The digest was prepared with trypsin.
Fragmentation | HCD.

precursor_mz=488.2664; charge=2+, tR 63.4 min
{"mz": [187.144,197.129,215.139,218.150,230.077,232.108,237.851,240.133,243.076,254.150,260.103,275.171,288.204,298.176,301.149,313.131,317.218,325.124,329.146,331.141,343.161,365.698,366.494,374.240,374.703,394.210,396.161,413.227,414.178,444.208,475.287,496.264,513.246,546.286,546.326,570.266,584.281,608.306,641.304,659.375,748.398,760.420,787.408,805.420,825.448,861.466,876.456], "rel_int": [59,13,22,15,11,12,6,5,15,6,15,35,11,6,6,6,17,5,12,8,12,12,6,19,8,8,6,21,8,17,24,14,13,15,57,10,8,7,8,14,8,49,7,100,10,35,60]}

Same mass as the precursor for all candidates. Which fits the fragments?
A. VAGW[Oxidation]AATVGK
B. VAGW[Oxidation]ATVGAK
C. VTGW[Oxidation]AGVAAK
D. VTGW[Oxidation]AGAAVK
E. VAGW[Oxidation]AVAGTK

Chosen: B (VAGW[Oxidation]ATVGAK). Matched ions (b and y): 6 for A, 9 for B, 2 for C, 2 for D and 6 for E.

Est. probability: 90%
Fragment annotation: y2 (218.15) | y3 (275.17) | y4 (374.24) | y5 (475.29) | y6 (546.33) | y7 (748.40) | y7^2+ (374.70) | y8 (805.42) | y9 (876.46) | y7-H2O^2+ (365.70) | y8-H2O (787.41) | y8-H2O^2+ (394.21) | b6-H2O (584.28) | internal-GW[Oxidation]-CO (232.11) | internal-GW[Oxidation] (260.10) | internal-AGW[Oxidation] (331.14)